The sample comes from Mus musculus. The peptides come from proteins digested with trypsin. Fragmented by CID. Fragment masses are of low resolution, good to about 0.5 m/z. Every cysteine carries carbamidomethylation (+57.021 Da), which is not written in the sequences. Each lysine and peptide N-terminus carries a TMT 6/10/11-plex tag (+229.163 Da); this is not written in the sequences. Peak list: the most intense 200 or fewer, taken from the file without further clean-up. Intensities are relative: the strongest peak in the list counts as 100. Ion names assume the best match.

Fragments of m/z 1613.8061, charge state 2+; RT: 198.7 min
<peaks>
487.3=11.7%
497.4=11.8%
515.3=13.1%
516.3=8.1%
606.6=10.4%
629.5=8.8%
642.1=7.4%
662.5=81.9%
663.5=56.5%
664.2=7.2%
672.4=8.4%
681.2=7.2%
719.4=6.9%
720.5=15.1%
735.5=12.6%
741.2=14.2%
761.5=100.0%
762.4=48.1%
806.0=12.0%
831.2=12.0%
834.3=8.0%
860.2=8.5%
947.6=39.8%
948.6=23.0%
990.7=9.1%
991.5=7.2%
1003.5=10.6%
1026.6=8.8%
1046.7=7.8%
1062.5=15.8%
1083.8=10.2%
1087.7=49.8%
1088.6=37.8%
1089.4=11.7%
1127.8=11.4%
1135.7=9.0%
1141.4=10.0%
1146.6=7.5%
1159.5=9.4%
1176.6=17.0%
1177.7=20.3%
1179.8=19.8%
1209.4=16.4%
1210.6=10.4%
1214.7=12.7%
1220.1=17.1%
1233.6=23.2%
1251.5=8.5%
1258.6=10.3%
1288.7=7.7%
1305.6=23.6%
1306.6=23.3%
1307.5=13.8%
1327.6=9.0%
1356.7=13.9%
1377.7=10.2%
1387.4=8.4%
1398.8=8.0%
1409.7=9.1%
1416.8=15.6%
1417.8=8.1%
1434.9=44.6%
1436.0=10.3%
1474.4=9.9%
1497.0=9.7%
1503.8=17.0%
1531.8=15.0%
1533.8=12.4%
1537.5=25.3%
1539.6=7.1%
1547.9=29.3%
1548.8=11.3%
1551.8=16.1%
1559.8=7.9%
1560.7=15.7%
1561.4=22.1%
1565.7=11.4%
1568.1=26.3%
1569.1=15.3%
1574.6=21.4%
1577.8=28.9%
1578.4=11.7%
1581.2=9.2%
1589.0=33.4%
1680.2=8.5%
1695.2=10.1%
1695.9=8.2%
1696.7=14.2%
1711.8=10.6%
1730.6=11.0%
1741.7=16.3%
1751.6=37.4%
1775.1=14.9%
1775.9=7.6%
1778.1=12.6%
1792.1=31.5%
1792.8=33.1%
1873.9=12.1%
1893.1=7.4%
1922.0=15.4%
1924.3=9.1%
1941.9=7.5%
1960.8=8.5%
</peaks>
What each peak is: y6 = 606.6 | y7 +L = 719.4 | y9 +EV = 947.6 | y10 +D = 1062.5 | y11 +N = 1176.6 | y12 +E = 1305.6 | y13 +E = 1434.9 | y14 +I = 1547.9 | y15 +F = 1695.2 | y17 +LN = 1922.0 | b3 +ITA = 515.3 | b4 +F = 662.5 | b5 +V = 761.5 | b8 +PND = 1087.7 | b12 = 1531.8 | b14 +FI = 1792.1 | y12-NH3 = 1288.7 | y13-H2O = 1416.8 | b3-H2O = 497.4 | b14-NH3 = 1775.1 | a3 = 487.3 | a12 = 1503.8 | a15 = 1893.1 | b9-NH3 or y20 2+ = 1127.8 | b5 iso1 = 762.4 | y9 iso1 = 948.6 | b8 iso1 = 1088.6 | y12 iso1 = 1306.6 | y13 iso1 = 1436.0 | y14 iso1 = 1548.8 | b14-NH3 iso1 = 1775.9
Top hit: ITAFVPNDGCLNFIEENDEVLVAGFGR picked at isotope +1 (65%) or ITAFVPNDGCLN(deam)FIEENDEVLVAGFGR (20%) or ITAFVPN(deam)DGCLNFIEENDEVLVAGFGR (10%) or ITAFVPNDGCLNFIEEN(deam)DEVLVAGFGR (5%)
Either deamidation, or the instrument picked a heavier isotope.
Protein match: Small ribosomal subunit protein uS12 (Rps23, P62267)
Residues: 81-107
Species: Mus musculus